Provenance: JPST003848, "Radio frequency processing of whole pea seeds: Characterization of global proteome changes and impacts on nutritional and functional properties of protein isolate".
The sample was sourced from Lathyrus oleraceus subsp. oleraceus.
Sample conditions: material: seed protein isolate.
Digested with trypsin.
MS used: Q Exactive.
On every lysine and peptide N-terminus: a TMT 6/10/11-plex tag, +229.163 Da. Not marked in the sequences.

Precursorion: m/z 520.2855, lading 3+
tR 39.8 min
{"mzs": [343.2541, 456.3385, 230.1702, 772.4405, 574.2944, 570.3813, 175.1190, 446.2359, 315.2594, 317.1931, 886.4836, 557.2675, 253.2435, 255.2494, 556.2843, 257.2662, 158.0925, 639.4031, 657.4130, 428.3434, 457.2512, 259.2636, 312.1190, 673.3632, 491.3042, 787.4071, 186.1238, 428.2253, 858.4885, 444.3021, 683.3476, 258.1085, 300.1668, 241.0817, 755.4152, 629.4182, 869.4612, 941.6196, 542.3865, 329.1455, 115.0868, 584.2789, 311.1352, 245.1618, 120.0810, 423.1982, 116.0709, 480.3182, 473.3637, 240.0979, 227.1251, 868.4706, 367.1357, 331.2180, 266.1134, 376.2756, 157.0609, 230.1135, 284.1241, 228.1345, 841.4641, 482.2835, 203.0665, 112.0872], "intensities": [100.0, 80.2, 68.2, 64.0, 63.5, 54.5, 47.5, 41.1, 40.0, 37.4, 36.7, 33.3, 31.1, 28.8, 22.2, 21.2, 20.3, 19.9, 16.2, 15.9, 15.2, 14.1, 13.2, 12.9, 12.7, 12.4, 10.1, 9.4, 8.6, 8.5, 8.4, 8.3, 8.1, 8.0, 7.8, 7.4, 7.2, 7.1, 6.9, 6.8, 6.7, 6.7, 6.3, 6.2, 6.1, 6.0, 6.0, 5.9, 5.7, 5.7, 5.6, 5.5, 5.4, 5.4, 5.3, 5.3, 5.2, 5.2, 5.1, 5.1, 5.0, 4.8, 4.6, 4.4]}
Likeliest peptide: IINSDNVQEAAR
How sure: confident, 99%
Molecular formula: C62[13C]4H112N19[15N]O23 | Calculated monoisotopic mass: 1557.8314 Da | Error: +2.1 ppm | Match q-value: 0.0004 | Observed mass: 1557.835 Da | Order taken from the database: none
Fragment matches: [(112.0872, "immonium R-NH3"), (158.0925, "y_1-NH3"), (175.1190, "y_1"), (203.0665, "int(SD)"), (228.1345, "int(IN)"), (230.1135, "int(QE-CO)"), (230.1702, "whole tag"), (240.0979, "int(QE-H2O)"), (258.1085, "int(QE)"), (300.1668, "y_3-NH3"), (315.2594, "a_1"), (317.1931, "y_3"), (329.1455, "int(DNV)"), (343.2541, "b_1"), (428.2253, "y_4-H2O"), (428.3434, "a_2"), (446.2359, "y_4"), (456.3385, "b_2"), (542.3865, "a_3"), (556.2843, "y_5-H2O"), (557.2675, "y_5-NH3"), (570.3813, "b_3"), (574.2944, "y_5"), (629.4182, "a_4"), (639.4031, "b_4-H2O"), (657.4130, "b_4"), (673.3632, "y_6"), (755.4152, "b_5-NH3"), (772.4405, "b_5"), (787.4071, "y_7"), (858.4885, "a_6"), (868.4706, "b_6-H2O"), (869.4612, "b_6-NH3"), (886.4836, "b_6")]